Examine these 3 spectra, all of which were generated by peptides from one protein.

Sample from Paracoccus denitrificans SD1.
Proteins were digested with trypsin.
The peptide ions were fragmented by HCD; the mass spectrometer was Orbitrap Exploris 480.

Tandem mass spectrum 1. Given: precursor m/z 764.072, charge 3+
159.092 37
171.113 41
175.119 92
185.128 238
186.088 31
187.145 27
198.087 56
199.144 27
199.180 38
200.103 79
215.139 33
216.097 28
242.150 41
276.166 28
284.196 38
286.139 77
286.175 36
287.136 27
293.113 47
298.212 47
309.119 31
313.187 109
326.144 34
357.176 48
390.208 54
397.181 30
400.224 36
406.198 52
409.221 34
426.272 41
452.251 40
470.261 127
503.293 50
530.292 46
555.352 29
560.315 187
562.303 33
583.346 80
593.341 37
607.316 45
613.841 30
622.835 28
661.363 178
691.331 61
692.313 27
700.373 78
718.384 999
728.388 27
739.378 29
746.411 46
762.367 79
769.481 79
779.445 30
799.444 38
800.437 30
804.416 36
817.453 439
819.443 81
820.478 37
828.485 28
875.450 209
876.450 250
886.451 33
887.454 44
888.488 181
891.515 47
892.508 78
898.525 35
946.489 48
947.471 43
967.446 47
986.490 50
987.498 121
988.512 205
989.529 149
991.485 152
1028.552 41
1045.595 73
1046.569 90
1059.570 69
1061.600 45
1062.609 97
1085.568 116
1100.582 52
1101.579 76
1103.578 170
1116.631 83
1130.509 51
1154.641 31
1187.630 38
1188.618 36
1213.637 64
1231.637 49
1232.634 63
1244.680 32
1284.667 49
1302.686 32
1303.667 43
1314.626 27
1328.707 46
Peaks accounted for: 175.12 y1 | 185.13 b2 | 186.09 QG internal | 198.09 NT-H2O internal | 200.10 AQ internal | 216.10 NT internal | 242.15 ALG internal | 276.17 y2 | 286.14 LGD internal | 287.14 GGTA internal | 293.11 YE internal | 298.21 b3 | 313.19 LAQ internal | 357.18 ALGD internal | 390.21 y3 | 400.22 y8-H2O^2+ | 406.20 IYE internal | 452.25 b5-H2O | 470.26 b5 | 503.29 y4 | 555.35 a6 | 560.32 y5 | 583.35 b6 | 607.32 y13-H2O^2+ | 661.36 y6 | 700.37 y7-H2O | 718.38 y7 | 746.41 b7 | 799.44 y8-H2O | 817.45 y8 | 875.45 b8 | 888.49 y9 | 989.53 y10 | 1028.55 y11-H2O | 1059.57 b10 | 1085.57 y12-H2O | 1103.58 y12 | 1187.63 b11 | 1213.64 y13-H2O | 1231.64 y13 | 1232.63 y13 isotope | 1302.69 y14
Hits:
1. LALGDIYELAQGGTAVGTGLNTR (99%)
Likely also present: LGIQAFEPILIEGK [z=2] - 171.11 b2 | 284.20 b3 | 769.48 y7 | 898.53 y8 | 1045.60 y9 | 1116.63 y10 | 1244.68 y11

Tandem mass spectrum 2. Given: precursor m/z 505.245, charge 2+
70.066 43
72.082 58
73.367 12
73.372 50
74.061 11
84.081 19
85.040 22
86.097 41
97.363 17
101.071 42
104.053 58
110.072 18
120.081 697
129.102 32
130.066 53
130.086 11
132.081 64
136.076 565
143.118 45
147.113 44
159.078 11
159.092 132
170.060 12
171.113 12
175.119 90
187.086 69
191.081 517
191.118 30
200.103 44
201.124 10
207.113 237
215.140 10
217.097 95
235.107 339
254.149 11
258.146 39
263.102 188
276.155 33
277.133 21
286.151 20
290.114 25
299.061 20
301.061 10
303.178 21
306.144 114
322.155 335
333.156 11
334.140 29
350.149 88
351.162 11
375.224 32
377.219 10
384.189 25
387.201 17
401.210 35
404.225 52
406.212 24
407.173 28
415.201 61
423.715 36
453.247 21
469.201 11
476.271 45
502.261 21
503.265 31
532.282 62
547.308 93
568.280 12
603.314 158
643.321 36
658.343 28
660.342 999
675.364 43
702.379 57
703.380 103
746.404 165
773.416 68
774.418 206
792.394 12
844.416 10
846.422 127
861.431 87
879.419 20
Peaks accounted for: 74.06 T immonium | 101.07 Q immonium | 136.08 Y immonium | 159.09 W immonium | 175.12 y1 | 286.15 y2-NH3 | 303.18 y2 | 322.16 a2 | 350.15 b2 | 387.20 y3-NH3 | 404.23 y3 | 407.17 b3 | 415.20 y7-NH3^2+ | 423.72 y7^2+ | 532.28 y4 | 643.32 y6-NH3 | 660.34 y6 | 846.42 y7
Hits:
1. YWGAQTQR (99%)

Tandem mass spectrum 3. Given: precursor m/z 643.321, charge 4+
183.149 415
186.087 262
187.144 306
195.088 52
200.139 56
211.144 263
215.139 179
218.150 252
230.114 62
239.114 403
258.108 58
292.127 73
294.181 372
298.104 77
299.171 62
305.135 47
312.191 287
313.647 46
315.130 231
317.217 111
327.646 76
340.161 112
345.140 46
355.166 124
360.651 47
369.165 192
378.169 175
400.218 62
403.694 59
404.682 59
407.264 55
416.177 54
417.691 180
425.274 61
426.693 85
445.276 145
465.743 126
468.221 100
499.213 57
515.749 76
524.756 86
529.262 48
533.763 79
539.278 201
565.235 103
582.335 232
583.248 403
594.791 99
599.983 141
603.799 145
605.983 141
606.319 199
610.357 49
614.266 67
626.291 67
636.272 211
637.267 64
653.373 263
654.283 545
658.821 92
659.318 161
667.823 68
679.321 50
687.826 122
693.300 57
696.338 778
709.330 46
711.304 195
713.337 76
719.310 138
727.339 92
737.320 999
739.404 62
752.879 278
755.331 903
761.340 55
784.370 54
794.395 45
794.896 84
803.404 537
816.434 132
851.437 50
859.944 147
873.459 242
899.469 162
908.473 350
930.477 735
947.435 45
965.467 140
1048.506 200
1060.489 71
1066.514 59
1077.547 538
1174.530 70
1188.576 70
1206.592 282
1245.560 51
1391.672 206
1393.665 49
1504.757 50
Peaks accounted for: 183.15 PL-CO internal | 186.09 GQ internal | 187.14 LT-CO internal | 200.14 y2-H2O | 211.14 PL internal | 215.14 LT internal | 218.15 y2 | 230.11 TQ internal | 239.11 b2 | 258.11 QE internal | 292.13 b5^2+ | 294.18 TPL-H2O internal | 299.17 LGQ internal | 312.19 TPL internal | 315.13 QDA internal | 317.22 y3 | 327.65 b6^2+ | 340.16 b3 | 345.14 TQD internal | 369.17 b7-H2O^2+ | 378.17 b7^2+ | 400.22 TLGQ internal | 416.18 TQDA internal | 417.69 b8-H2O^2+ | 425.27 PLTL internal | 426.69 b8^2+ | 445.28 y4 | 465.74 y9^2+ | 468.22 b4 | 524.76 b10-H2O^2+ | 533.76 b10^2+ | 539.28 y10^2+ | 565.24 b5-H2O | 582.34 y5 | 583.25 b5 | 594.79 y11-H2O^2+ | 603.80 y11^2+ | 605.98 y17^3+ | 606.32 y17^3+ isotope | 610.36 PLTLGQ internal | 626.29 a6 | 636.27 b6-H2O | 653.37 y6 | 654.28 b6 | 658.82 y12-H2O^2+ | 659.32 y12-NH3^2+ | 667.82 y12^2+ | 687.83 y13-NH3^2+ | 696.34 y13^2+ | 709.33 b20^3+ | 727.34 a7 | 737.32 b7-H2O | 752.88 y14^2+ | 755.33 b7 | 794.40 y15-H2O^2+ | 794.90 y15-NH3^2+ | 803.40 y15^2+ | 816.43 y7 | 851.44 y16-NH3^2+ | 859.94 y16^2+ | 873.46 y8 | 899.47 y17-H2O^2+ | 908.47 y17^2+ | 930.48 y9 | 965.47 b9 | 1048.51 b10-H2O | 1066.51 b10 | 1077.55 y10 | 1188.58 y11-H2O | 1206.59 y11 | 1391.67 y13 | 1504.76 y14
Hits:
1. THTQDATPLTLGQEFGGYAHQVAK (99%)

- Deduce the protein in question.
  Fumarate hydratase class II (fumC, A1B3A9).

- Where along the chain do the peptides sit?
  YWGAQTQR (22-29), THTQDATPLTLGQEFGGYAHQVAK (188-211), LALGDIYELAQGGTAVGTGLNTR (218-240).

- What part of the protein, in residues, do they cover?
  12% of the sequence (55 out of 465 residues).